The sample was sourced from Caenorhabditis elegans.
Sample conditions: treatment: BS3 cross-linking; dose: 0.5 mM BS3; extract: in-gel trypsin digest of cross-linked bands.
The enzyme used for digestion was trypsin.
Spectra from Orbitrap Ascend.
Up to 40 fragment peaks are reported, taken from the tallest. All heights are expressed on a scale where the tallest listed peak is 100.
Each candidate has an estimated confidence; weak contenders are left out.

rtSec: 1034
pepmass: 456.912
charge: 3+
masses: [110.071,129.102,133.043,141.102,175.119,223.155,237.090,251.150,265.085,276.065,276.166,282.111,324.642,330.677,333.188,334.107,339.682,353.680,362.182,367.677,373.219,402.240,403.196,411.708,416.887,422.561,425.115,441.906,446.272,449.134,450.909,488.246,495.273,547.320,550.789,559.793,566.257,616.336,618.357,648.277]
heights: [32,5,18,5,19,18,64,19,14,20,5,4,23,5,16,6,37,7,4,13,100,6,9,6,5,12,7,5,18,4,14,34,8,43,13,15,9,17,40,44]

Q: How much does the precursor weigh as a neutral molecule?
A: It is 1367.714 Da, since (m/z − 1.00728) × 3 gives that value.

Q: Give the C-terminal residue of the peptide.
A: Arginine, R.

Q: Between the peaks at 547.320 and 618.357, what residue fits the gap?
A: The gap equals 71.037 and corresponds to alanine (A), which has a residue mass of 71.037.

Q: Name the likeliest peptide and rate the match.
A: HLEGEK[+57.0215]ATLSAR
Certainty: 0.90

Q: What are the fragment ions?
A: 175.119 [y1 +R], 333.188 [y3 +SA], 446.272 [y4 +L], 547.320 [y5 +T], 618.357 [y6 +A], 402.240 [y7 2+ +K[+57.0215]], 495.273 [y9 2+ +GE], 559.793 [y10 2+ +E], 616.336 [y11 2+ +L], 251.150 [b2 +HL], 566.257 [b5 +EGE], 411.708 [b7 2+ +K[+57.0215]A], 550.789 [y10-H2O 2+], 362.182 [b3-H2O], 367.677 [b6-NH3 2+], 403.196 [b7-NH3 2+], 223.155 [a2], 450.909 [precursor-H2O 3+], 110.071 [immonium H]

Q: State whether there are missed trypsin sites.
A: None present.

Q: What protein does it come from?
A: Mitotic chromosome and X-chromosome-associated protein mix-1 (mix-1, Q09591), residues 431 to 442.

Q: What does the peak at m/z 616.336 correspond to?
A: The m/z 616.336 peak is y11 2+, meaning the last 11 residues (LEGEKATLSAR), charge 2+.